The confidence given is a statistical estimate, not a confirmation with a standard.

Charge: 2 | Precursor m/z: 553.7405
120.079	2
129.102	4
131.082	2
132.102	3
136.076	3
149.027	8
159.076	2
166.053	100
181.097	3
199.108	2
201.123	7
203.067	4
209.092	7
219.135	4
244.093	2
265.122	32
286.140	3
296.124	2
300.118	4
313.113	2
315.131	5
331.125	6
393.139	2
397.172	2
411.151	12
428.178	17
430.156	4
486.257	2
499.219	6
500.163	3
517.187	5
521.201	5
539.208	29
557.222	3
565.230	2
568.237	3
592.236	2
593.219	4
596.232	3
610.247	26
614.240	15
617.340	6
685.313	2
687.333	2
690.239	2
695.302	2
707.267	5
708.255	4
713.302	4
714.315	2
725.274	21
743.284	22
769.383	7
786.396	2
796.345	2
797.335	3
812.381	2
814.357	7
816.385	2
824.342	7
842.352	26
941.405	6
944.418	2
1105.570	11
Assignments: y1 = 166.053, y2 = 265.122, b5 = 557.222, b7 = 743.284, b8 = 842.352, y2-CH4SO = 201.123, y5-CH4SO = 486.257, b2-H2O = 209.092, b3-H2O = 296.124, b4-H2O = 411.151, b5-H2O = 539.208, b6-H2O = 610.247, b7-H2O = 725.274, b8-H2O = 824.342, a2 = 199.108, a3 = 286.140, a8 = 814.357, internal SD = 203.067, internal DQ = 244.093, internal PSD = 300.118, internal SDQ-H2O = 313.113, internal DQA = 315.131, internal SDQ = 331.125, internal PSDQ = 428.178, internal DQAD = 430.156, internal PSDQAD = 614.240
Proposed sequence: EPSDQADVVM[Oxidation] [90%]
Modifications: oxidation on M10
Bonds covered: 4 of 9
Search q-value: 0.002
Protein match: Hydroxysteroid dehydrogenase-like protein 2 (HSDL2, Q6YN16)
Position in protein: 360-369
Species: Homo sapiens
Observed mass: 1105.466 Da

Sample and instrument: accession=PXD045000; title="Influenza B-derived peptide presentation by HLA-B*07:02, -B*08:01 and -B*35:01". Sample organism: Homo sapiens. Sample conditions: strain: C1R.B*35:01; material: B-lymphoblastoid cells; genotype: transfected with HLA-B*35:01; treatment: uninfected; extract: HLA class I peptides immunopurified with W6/32 antibody; fraction: pool 2. Undigested sample; no protease applied. MS instrument: Q Exactive.